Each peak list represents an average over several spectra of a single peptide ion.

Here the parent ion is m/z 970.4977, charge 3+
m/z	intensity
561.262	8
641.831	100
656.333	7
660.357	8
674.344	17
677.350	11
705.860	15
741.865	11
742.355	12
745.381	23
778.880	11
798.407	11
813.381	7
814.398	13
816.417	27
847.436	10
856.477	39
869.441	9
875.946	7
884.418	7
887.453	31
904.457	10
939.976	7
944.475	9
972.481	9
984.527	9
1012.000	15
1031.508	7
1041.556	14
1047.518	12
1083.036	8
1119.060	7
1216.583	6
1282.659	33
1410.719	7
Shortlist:
  MTVTQLAAAGSAGGPSVGAPGSGGAPVADVSLR (99%)
Formula: C122H205N37O43S
Bond coverage: 17 of 32
Residues the ladder does not order: M1-Q5, P15-V17, P20-S22, G24-A25, P26-V27, A28-R33
Fragment ions: 561.262 (b5); 641.831 (y14^2); 656.333 (b6-H2O); 660.357 (y6); 674.344 (b6); 677.350 (y15^2); 705.860 (y16^2); 745.381 (b7); 798.407 (b8-H2O); 816.417 (b8); 847.436 (y19^2); 856.477 (y8); 869.441 (b9-H2O); 875.946 (y20^2); 887.453 (b9); 904.457 (y21^2); 939.976 (y22^2); 944.475 (b10); 984.527 (y10); 1012.000 (y24^2); 1031.508 (b11); 1041.556 (y11); 1047.518 (y25^2); 1083.036 (y26^2); 1216.583 (b14); 1282.659 (y14); 1410.719 (y16)

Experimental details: Source species: Zea mays. Ions fragmented via CID.